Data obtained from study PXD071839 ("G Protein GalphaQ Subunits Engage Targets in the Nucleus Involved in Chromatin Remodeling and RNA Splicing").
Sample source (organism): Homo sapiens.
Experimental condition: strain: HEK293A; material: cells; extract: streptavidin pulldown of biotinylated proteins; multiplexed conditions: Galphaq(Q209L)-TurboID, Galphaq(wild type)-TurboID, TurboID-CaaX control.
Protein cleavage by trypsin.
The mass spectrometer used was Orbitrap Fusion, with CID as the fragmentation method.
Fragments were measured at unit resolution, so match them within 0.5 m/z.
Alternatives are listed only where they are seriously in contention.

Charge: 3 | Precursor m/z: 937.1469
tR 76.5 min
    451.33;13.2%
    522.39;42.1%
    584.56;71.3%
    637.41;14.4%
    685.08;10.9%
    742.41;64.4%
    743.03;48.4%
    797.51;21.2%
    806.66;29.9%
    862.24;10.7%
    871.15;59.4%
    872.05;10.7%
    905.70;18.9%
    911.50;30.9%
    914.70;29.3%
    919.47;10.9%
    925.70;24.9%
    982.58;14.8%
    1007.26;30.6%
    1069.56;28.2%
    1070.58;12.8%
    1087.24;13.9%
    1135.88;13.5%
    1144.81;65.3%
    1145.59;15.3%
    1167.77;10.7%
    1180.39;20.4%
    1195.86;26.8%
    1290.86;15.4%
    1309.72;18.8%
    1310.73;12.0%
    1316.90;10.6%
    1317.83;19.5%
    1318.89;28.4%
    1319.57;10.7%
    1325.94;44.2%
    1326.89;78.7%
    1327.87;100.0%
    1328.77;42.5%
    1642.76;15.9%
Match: [+304.2071]-DK[+304.2071]ISDSNDQESANC[+57.0215]DAK[+304.2071]
Posterior probability: 0.99
Modifications: a TMTpro tag on the N-terminus, a TMTpro tag on K2, carbamidomethylation on C14 and a TMTpro tag on K17 | Calculated mass: 2808.4018 Da | Mass error: +6.1 ppm | Explained intensity: 55% | Protein match: General transcription factor 3C polypeptide 3 (GTF3C3, Q9Y5Q9) | Residues: 594-610 | Observed mass: 2808.419 Da | Residues whose order the peaks leave open: K2-D5, S6-N7
Peak identities: 451.33: y1, 522.39: y2, 637.41: y3, 911.50: y5, 982.58: y6, 1069.56: y7, 1642.76: y12, 1195.86: y16++, 1167.77: b5, 584.56: b5++, 685.08: b7++, 742.41: b8++, 806.66: b9++, 871.15: b10++, 914.70: b11++, 1007.26: b13++, 1087.24: b14++, 1144.81: b15++, 1180.39: b16++, 862.24: b10-H2O++, 905.70: b11-H2O++, 1070.58: y7 M+1